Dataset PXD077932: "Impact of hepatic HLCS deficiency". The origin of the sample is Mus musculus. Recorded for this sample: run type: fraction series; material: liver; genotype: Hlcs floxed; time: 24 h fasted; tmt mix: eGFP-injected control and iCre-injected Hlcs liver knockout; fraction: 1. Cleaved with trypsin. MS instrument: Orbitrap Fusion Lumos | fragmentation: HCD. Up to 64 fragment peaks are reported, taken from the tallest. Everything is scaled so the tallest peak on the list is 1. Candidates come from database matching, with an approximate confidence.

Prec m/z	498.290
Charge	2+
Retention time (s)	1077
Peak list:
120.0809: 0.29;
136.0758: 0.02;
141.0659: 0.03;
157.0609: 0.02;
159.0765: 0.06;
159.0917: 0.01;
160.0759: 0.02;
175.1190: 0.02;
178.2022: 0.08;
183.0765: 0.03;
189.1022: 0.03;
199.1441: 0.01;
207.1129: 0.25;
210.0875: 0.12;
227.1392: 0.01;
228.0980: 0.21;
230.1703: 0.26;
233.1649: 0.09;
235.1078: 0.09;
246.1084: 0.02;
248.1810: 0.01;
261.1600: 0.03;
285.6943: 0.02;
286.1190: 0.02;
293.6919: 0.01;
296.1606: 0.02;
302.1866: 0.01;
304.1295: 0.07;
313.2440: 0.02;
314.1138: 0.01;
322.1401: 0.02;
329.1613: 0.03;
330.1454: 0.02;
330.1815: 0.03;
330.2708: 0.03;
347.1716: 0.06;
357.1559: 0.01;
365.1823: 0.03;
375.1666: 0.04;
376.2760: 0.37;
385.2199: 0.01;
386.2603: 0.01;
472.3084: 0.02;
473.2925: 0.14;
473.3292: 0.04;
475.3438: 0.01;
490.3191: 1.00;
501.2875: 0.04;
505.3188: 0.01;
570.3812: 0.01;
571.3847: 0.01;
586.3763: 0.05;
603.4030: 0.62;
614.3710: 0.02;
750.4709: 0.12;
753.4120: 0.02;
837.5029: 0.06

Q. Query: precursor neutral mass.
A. 994.565 Da, obtained as 2 × (m/z − 1.00728).

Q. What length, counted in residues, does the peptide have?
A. 7 residues.

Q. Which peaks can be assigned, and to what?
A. y1 at 376.2760 | y2 at 490.3191 | y3 at 603.4030 | y4 at 750.4709 | y5 at 837.5029 | b2 at 159.0765 | b3 at 246.1084 | y2-H2O at 472.3084 | y2-NH3 at 473.2925 | y3-NH3 at 586.3763 | b2-H2O at 141.0659 | b3-H2O at 228.0980 | b4-H2O at 375.1666 | int(SF-CO) at 207.1129 | int(FL-CO) at 233.1649 | int(SF) at 235.1078 | int(FL) at 261.1600 | int(SSF-H2O) at 304.1295 | int(SSF) at 322.1401 | F immonium at 120.0809 | tag ion at 230.1703

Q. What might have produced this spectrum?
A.
- ASSFLNK[+229.1629] 98%

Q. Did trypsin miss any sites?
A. There are none.

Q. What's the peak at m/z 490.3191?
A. That's y2 at m/z 490.3191, in other words the last 2 residues (NK), charge 1+.

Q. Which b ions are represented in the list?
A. b2 and b3.